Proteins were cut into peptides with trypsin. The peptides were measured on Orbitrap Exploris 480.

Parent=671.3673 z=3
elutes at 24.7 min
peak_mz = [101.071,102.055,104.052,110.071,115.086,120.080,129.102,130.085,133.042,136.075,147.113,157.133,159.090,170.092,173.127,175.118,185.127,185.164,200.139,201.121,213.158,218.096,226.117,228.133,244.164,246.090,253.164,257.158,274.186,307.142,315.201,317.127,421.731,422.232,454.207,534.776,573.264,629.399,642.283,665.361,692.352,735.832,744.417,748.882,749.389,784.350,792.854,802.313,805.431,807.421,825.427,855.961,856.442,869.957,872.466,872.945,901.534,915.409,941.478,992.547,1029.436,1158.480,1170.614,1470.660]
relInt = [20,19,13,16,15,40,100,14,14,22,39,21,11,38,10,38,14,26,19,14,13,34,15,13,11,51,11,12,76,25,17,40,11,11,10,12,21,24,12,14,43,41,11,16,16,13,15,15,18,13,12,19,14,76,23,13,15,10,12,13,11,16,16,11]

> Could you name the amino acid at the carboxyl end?
Arginine, R.

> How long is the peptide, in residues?
Length: 16 residues.

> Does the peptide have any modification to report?
Nope.

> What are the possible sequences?
LREWTRPESLDLLEVR
Reliability: high, 99%

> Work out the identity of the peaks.
102.06  E immonium
159.09  W immonium
175.12  y(1)
253.16  b(2)-NH3
257.16  y(2)-NH3
274.19  y(2)
315.20  y(5)++
421.73  b(6)++
422.23  b(6)++ iso1
534.78  b(8)++
629.40  y(5)
665.36  p-H2O+++
692.35  b(11)++
744.42  y(6)
748.88  b(12)++
749.39  b(12)++ iso1
805.43  b(13)++
807.42  y(13)++
825.43  b(6)-NH3
869.96  b(14)++
941.48  y(15)-NH3++
1170.61  y(10)